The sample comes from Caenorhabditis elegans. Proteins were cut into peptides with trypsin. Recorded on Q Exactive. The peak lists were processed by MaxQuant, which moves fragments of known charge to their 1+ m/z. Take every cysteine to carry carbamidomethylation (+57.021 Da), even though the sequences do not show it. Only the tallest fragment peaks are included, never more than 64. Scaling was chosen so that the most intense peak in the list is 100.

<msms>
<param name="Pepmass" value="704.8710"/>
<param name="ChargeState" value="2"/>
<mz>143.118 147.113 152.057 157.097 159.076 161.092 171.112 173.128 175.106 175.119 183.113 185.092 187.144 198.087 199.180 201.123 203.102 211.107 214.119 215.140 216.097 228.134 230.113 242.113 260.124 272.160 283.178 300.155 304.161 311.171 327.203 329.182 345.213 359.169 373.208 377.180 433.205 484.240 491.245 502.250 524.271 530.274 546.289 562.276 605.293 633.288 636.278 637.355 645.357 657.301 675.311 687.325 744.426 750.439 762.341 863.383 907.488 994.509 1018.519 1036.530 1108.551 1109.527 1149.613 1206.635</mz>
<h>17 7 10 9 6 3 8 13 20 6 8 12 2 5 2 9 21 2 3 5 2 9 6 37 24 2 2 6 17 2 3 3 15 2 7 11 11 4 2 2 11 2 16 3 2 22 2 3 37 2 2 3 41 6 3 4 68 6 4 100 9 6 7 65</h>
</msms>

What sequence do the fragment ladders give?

Precursor record: m/z 704.8710 | charge 2+ | neutral mass 1407.727 Da.

The y series is read from the C-terminus and starts from water plus a proton (19.018):
y1 175.119: +156.101 = R
y2 304.161: +129.042 = E
y3 433.205: +129.044 = E
y4 546.289: +113.084 = L/I
y5 645.357: +99.068 = V
y6 744.426: +99.069 = V
y7 907.488: +163.062 = Y
y8 1036.530: +129.042 = E
y9 1149.613: +113.083 = L/I
y10 1206.635: +57.022 = G
Subtracting the last y ion from MH+: 202.10 = perhaps T + T

b ladder as read from the N-terminus, with a proton (1.007) as the base:
b2 203.102: +202.095 = a gap that may be A + M, or T + T (this step gives no order)
b3 260.124: +57.022 = G
b4 373.208: +113.084 = L/I
b5 502.250: +129.042 = E

Reading, N- to C-terminus: <202.095>GLEYVVLEER (unresolved stretches are given as masses). Each L may be isoleucine.

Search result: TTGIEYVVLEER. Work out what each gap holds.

TT accounts for the 202.095 gap (calc. 202.095).
Total: 1407.725 Da calculated, 1407.727 Da from the precursor.

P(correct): 99%
Peak assignments: 143.118: GI-CO internal, 159.076: TG internal, 171.112: GI internal, 175.106: a(2), 175.119: y(1), 185.092: b(2)-H2O, 203.102: b(2), 242.113: b(3)-H2O, 260.124: b(3), 272.160: TGI internal, 300.155: GIE internal, 304.161: y(2), 345.213: a(4), 373.208: b(4), 433.205: y(3), 484.240: b(5)-H2O, 502.250: b(5), 546.289: y(4), 645.357: y(5), 744.426: y(6), 907.488: y(7), 1018.519: y(8)-H2O, 1036.530: y(8), 1149.613: y(9), 1206.635: y(10)